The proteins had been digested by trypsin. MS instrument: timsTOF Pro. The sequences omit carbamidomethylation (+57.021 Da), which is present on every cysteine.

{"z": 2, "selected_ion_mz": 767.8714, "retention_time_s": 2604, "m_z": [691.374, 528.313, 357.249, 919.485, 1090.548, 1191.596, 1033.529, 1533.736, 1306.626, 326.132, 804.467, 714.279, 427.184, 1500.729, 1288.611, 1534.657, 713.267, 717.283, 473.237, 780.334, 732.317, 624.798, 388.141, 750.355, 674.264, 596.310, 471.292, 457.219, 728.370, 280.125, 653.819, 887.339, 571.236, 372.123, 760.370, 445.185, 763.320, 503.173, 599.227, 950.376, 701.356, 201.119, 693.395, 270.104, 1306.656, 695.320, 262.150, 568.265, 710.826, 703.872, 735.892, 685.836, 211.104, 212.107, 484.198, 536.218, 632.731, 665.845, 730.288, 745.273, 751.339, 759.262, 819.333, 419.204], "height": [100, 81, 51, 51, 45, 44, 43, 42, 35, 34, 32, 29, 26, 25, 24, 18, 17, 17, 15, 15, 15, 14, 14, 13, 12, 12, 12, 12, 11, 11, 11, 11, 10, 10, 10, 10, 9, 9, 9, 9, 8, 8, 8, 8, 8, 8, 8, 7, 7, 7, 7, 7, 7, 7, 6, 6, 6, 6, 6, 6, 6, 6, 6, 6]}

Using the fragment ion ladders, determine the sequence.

The neutral mass is 1533.728 Da for the 2+ precursor at m/z 767.8714.

We read the y series from the C-terminus, starting from water plus a proton (19.018):
y? 357.249: +338.231 = an open gap
y? 471.292: +114.043 = N
y? 528.313: +57.021 = G
y? 691.374: +163.061 = Y
y? 804.467: +113.093 = L/I
y? 919.485: +115.018 = D
y? 1033.529: +114.044 = N
y? 1090.548: +57.019 = G
y? 1191.596: +101.048 = T
y? 1306.626: +115.030 = D
Between the last y ion and the whole peptide (MH+): 228.11 = possibly D + L/I, or E + V, or M + P

Putting the steps together: <gap 228.11>DTGNDLYGN<gap 338.231>. This is not a full sequence. Read L as L or I.

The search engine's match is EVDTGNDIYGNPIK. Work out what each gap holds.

EV weighs 228.111, for the gap of 228.11.
PIK weighs 338.232, for the gap of 338.231.
The whole peptide comes to 1533.731 Da, against 1533.728 measured.

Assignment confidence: very strong
Fragment annotation: {"b2-18": 211.104, "b3-18": 326.132, "y3": 357.249, "b4-18": 427.184, "y4": 471.292, "b5-18": 484.198, "y5": 528.313, "y11^2": 596.310, "b6-17": 599.227, "y12^2": 653.819, "y6": 691.374, "b7-18": 713.267, "y7": 804.467, "y8": 919.485, "y9": 1033.529, "y10": 1090.548, "y11": 1191.596, "y12-18": 1288.611, "y12": 1306.626}